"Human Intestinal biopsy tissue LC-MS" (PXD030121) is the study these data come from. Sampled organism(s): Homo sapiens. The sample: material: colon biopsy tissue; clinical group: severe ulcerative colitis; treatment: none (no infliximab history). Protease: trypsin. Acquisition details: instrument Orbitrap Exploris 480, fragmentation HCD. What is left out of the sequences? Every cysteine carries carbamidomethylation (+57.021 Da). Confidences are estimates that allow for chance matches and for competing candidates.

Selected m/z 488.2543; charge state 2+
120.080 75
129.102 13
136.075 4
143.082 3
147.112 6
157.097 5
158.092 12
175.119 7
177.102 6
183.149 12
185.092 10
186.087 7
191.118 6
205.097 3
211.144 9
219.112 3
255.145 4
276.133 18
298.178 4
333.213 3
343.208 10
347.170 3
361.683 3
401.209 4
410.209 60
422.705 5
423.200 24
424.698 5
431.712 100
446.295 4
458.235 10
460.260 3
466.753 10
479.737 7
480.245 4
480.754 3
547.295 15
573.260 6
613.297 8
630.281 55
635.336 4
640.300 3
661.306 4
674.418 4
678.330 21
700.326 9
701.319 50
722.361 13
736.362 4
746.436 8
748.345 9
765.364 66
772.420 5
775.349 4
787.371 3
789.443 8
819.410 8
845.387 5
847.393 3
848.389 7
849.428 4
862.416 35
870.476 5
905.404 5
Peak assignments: 175.119: y1 +R; 460.260: y3 +K[Carbamyl]N; 547.295: y4 +S; 678.330: y5 +M; 765.364: y6 +S; 862.416: y7 +P; 431.712: y7 2+; 211.144: b2 +IP; 298.178: b3 +S; 158.092: y1-NH3; 661.306: y5-NH3; 748.345: y6-NH3; 845.387: y7-NH3; 422.705: y7-H2O 2+; 423.200: y7-NH3 2+; 183.149: a2; 479.737: parent-NH3 2+; 157.097: internal PS-CO; 185.092: internal PS
Ranking:
* IPSMSK[Carbamyl]NR, probability 0.85
Mods: carbamylation on K6 | Elemental formula: C39H70N14O13S | Mass error: -2.8 ppm | Share of listed intensity explained: 42% | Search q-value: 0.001 | Protein: CD63 antigen (CD63, P08962) | Residues: 157-164 | Species: Homo sapiens | Residues whose order the peaks leave open: K6-N7